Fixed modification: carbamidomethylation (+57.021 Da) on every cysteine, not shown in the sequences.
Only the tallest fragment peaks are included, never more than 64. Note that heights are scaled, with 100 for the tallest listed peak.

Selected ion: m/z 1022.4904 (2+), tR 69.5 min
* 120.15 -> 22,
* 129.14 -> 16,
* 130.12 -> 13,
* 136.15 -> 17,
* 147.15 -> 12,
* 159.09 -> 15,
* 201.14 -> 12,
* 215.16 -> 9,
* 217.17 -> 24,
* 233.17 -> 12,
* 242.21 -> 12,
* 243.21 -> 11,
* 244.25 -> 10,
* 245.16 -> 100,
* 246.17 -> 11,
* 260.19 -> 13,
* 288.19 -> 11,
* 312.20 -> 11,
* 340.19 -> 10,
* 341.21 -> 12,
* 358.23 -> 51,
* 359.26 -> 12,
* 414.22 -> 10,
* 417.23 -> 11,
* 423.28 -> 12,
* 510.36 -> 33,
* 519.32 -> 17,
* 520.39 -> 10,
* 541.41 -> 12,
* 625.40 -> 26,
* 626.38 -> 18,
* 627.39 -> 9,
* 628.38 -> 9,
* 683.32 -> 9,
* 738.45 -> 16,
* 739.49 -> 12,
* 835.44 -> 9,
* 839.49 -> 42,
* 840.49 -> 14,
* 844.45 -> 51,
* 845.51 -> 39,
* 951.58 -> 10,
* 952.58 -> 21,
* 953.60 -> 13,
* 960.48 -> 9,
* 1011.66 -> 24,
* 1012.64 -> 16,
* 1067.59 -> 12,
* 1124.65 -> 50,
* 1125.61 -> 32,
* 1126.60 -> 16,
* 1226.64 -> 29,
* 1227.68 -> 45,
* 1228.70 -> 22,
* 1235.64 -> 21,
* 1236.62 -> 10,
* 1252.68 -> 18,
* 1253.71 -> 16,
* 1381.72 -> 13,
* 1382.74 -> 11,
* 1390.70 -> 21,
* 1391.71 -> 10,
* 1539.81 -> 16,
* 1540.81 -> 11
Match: DELFGTEQGDITLDSYLK (99%)
Elemental formula: C90H138N20O34; Monoisotopic mass: 2042.9684 Da; Share of listed intensity explained: 57%; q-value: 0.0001; Taxon: Exaiptasia diaphana
Fragment annotation: {"245.16": "b2", "358.23": "b3", "1124.65": "y10", "839.49": "y7", "510.36": "y4", "1125.61": "y10 M+1", "625.40": "y5", "217.17": "a2", "120.15": "immonium F", "1235.64": "y11-NH3", "952.58": "y8", "1252.68": "y11", "136.15": "immonium Y", "1253.71": "y11 M+1", "738.45": "y6", "129.14": "y1-H2O", "1539.81": "y14", "840.49": "y7 M+1", "1381.72": "y12", "953.60": "y8 M+1", "260.19": "y2", "242.21": "y2-H2O", "147.15": "y1", "359.26": "b3 M+1", "341.21": "b3-NH3", "1067.59": "y9", "423.28": "y3", "1540.81": "y14 M+1", "1382.74": "y12 M+1", "1236.62": "y11-NH3 M+1", "340.19": "b3-H2O", "960.48": "b9-NH3"}

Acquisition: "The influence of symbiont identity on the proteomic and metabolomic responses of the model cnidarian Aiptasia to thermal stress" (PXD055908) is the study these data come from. The sample originates from Exaiptasia diaphana. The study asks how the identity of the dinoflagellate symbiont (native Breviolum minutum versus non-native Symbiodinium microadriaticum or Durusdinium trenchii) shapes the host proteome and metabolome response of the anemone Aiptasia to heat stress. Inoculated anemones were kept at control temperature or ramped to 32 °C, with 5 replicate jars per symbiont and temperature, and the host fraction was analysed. Recorded for this sample: material: host tissue fraction (symbionts removed). The digest was prepared with trypsin. MS2 spectra: HCD, acquired on Orbitrap Fusion Lumos. Fragment masses are of low resolution, good to about 0.5 m/z.